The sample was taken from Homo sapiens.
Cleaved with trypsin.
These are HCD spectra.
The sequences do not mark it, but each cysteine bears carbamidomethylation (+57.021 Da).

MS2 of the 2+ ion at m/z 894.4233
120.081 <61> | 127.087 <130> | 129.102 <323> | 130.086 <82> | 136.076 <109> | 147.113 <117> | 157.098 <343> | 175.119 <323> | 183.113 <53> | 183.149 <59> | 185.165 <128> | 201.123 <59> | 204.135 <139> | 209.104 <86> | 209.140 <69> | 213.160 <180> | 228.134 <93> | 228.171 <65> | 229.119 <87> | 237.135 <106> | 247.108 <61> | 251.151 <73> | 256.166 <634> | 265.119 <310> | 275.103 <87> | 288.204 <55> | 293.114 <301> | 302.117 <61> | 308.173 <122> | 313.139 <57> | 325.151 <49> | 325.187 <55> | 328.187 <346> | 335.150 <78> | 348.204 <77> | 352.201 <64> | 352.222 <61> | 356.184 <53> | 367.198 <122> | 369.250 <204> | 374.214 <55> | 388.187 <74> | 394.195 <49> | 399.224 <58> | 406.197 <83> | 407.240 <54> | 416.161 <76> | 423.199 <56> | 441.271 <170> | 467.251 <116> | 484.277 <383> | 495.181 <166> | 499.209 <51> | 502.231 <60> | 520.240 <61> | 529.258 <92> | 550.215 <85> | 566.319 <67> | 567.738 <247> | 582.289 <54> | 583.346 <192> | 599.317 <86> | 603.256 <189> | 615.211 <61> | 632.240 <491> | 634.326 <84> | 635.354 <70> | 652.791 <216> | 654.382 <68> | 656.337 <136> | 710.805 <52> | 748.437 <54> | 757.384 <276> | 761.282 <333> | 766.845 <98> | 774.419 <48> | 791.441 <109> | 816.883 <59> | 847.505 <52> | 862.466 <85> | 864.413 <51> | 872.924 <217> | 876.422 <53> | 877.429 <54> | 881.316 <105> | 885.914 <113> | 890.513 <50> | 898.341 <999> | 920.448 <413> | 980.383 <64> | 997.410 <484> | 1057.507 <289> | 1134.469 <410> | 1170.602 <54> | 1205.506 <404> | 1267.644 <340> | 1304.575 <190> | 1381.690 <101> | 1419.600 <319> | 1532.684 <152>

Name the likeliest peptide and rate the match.
(carb)-LVLDVAHVHEHCCR
Confidence in the match: confident, 99%

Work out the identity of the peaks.
129.102	a1
157.098	b1
175.119	y1
185.165	internal VL-CO
201.123	internal LD-CO
209.104	internal AH
209.140	internal HV-CO
213.160	internal VL
228.171	a2
229.119	internal LD
237.135	internal HV
256.166	b2
308.173	internal VAH
328.187	internal VLD
335.150	y2
369.250	b3
399.224	internal LDVA
407.240	internal VAHV
423.199	internal DVAH
484.277	b4
495.181	y3
499.209	y7^2+
567.738	y8^2+
583.346	b5
603.256	y9^2+
615.211	y4-NH3
632.240	y4
652.791	y10^2+
654.382	b6
761.282	y5
766.845	y12^2+
791.441	b7
881.316	y6-NH3
885.914	parent-NH3^2+
890.513	b8
898.341	y6
980.383	y7-NH3
997.410	y7
1134.469	y8
1205.506	y9
1304.575	y10
1419.600	y11
1532.684	y12